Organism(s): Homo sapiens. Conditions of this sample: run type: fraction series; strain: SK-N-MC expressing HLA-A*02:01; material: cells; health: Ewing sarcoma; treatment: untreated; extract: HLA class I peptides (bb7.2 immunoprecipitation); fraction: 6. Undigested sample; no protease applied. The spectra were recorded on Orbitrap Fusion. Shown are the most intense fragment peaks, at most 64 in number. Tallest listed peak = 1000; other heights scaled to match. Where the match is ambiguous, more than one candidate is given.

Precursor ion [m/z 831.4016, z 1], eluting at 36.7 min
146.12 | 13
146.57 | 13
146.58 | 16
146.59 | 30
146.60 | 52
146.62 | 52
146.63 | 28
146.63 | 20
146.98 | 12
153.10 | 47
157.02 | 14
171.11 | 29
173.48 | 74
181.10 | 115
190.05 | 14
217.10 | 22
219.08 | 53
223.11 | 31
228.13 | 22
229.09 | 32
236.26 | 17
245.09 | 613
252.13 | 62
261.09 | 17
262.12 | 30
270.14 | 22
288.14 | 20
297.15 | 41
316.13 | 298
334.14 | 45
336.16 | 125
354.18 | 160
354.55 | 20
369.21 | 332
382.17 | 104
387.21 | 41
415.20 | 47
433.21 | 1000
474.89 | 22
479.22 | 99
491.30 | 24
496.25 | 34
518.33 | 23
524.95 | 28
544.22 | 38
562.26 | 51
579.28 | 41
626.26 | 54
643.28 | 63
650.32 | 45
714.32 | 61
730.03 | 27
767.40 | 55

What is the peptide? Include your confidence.
* GLGGNPM[+15.9949]AV 99%

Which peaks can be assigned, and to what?
ion	m/z
b(2)	171.11
b(3)	228.13
int GGN	229.09
int PM[+15.9949]A	316.13
y(3)	336.16
y(4)-CH4SO	369.21
b(5)-NH3	382.17
y(4)-H2O	415.20
y(4)	433.21
b(6)-NH3	479.22
b(6)	496.25
b(7)-CH4SO	579.28
b(7)-NH3	626.26
b(7)	643.28
b(8)-CH4SO	650.32
b(8)	714.32
precursor-CH4SO	767.40

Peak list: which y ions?
y3 and y4.

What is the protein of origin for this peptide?
Lysine-specific histone demethylase 1A (KDM1A, O60341), residues 336 to 344.

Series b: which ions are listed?
b2, b3, b6, b7 and b8.

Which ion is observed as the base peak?
The signal at m/z 433.21 corresponds to y(4), namely the last 4 residues (PMAV), charge 1+.